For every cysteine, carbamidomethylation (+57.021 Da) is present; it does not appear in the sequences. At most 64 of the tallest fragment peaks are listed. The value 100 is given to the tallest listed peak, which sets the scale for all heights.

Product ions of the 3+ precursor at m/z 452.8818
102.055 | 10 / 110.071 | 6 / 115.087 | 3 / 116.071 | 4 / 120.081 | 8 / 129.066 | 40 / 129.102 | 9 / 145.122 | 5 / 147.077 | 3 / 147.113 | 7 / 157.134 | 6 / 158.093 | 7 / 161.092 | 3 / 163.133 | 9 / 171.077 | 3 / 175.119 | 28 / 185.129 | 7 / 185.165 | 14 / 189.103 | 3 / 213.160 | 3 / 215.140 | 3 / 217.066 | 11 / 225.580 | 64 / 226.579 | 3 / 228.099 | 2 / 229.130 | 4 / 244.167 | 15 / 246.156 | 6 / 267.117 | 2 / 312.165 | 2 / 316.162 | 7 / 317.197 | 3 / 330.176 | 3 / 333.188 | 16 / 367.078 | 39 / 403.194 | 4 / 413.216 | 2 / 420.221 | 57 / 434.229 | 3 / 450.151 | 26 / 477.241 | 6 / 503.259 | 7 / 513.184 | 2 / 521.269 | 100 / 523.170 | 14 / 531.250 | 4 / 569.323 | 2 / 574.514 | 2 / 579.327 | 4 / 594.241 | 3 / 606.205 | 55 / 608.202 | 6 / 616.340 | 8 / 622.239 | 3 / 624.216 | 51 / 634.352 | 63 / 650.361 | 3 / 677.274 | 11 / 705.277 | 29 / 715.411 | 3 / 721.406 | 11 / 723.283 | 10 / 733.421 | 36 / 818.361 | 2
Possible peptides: no confident match
Observed mass: 1355.624 Da

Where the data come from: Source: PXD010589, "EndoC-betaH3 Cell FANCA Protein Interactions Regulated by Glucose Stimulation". The sample was taken from Homo sapiens.